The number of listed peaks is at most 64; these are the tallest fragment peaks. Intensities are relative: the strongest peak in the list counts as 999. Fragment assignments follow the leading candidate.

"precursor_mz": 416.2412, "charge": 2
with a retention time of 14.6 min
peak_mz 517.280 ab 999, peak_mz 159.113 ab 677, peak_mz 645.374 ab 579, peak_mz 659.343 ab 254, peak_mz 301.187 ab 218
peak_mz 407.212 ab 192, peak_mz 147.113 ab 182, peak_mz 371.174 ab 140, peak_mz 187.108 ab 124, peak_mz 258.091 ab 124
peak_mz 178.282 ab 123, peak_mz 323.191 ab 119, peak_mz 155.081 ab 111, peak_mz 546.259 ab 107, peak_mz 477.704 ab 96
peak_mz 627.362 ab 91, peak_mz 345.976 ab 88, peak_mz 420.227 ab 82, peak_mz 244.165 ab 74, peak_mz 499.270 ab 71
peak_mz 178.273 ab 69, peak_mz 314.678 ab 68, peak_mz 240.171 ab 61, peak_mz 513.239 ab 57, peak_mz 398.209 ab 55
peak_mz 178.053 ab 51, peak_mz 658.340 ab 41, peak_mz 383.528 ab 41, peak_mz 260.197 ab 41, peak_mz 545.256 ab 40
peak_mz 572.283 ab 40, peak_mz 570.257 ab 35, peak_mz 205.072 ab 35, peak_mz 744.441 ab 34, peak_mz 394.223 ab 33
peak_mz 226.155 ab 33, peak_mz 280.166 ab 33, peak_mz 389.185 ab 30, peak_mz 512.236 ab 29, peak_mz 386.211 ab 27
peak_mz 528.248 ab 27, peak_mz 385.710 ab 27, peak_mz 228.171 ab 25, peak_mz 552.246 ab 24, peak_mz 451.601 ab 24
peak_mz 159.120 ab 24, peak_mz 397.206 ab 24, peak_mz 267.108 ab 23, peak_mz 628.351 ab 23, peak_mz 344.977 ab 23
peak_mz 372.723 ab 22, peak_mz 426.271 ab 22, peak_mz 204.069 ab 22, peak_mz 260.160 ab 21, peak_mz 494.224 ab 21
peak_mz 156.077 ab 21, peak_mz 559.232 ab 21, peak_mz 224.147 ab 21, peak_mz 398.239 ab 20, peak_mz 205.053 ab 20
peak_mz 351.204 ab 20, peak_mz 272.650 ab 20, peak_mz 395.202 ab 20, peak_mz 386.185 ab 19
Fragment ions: 147.113 y1 +K; 260.197 y2 +L; 420.227 y3 +C(cam); 517.280 y4 +P; 645.374 y5 +K; 323.191 y5^2+; 744.441 y6 +V; 372.723 y6^2+; 187.108 b2 +SV; 572.283 b5 +KPC(cam); 499.270 y4-18; 628.351 y5-17; 314.678 y5-17^2+; 159.113 a2; 226.155 int(KP); 228.171 int(VK); 258.091 int(PC(cam)); 371.174 int(PC(cam)L); 386.185 int(KPC(cam))
Possible sequences:
* SVKPC(cam)LK - very high
Mods: carbamidomethylation on C5 | Elemental formula: C36H66N10O10S | Theoretical neutral mass: 830.4684 Da | Error: -0.7 ppm | Matched intensity: 58% | Cleavages seen: 6 of 6 | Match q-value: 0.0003 | Neutral mass: 830.468 Da | Order not fixed by the main ion series: none

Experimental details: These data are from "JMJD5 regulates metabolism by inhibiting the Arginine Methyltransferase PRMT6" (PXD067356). Organisms in this study: Homo sapiens and Mus musculus. The study asks how the dioxygenase JMJD5 acts on its targets and identifies arginine hydroxylation of ISY1, which then inhibits PRMT6. These runs analyse ISY1 in the presence of wild-type or catalytically dead JMJD5, in triplicate, presumably to detect the JMJD5-dependent hydroxylation. Conditions of this sample: genotype: JMJD5 catalytically dead mutant. Digestion of the proteins employed trypsin. Acquired on Orbitrap Fusion Lumos with HCD.